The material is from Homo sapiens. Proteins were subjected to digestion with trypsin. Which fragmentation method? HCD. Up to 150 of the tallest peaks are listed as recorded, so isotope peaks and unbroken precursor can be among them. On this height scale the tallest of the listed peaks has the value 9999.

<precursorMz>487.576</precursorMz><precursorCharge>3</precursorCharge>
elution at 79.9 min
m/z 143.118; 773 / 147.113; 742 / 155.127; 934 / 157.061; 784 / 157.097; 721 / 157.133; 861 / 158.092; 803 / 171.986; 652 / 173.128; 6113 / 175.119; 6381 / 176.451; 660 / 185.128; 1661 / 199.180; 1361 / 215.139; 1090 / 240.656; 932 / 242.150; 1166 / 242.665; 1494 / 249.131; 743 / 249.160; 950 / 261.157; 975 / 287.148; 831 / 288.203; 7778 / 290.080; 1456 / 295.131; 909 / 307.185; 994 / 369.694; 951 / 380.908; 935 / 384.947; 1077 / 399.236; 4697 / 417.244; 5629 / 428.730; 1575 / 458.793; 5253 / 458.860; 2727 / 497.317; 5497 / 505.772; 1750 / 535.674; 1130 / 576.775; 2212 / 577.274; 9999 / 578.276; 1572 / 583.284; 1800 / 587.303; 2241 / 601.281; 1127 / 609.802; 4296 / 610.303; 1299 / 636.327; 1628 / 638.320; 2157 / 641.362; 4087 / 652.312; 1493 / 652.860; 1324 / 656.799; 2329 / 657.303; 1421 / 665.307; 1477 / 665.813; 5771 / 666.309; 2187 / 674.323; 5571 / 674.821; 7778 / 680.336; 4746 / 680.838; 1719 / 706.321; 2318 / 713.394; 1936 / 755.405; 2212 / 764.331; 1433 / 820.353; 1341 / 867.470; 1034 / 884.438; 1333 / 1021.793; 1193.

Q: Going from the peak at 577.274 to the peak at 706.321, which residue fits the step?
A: Peak-to-peak difference 129.047; matches glutamate (E), residue mass 129.043.

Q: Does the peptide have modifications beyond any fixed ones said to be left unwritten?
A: Yes, the peptide is modified: carbamidomethylation on C8.

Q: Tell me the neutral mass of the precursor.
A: Subtract 1.00728 from the m/z and multiply the result by 3: 1459.706 Da.

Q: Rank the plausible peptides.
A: LERLENEC(cam)EIR (prob. 0.99)

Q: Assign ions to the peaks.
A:
158.092 → y1-NH3
175.119 → y1
215.139 → a2
288.203 → y2
290.080 → internal-EC(cam)
369.694 → b6-NH3++
399.236 → b3
417.244 → y3
577.274 → y4
578.276 → y4 M+1
601.281 → y9-NH3++
609.802 → y9++
610.303 → y9++ M+1
641.362 → b5
665.307 → y10-H2O++
665.813 → y10-NH3++
666.309 → y10-NH3++ M+1
674.323 → y10++
674.821 → y10++ M+1
706.321 → y5
755.405 → b6
820.353 → y6
884.438 → b7

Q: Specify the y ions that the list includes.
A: y1, y2, y3, y4, y5, y6, y9 and y10.

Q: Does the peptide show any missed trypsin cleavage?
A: Cleavage was missed after R3, for a total of 1.

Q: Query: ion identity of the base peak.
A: m/z 577.274 is due to y4, that is, the last 4 residues (CEIR), charge 1+.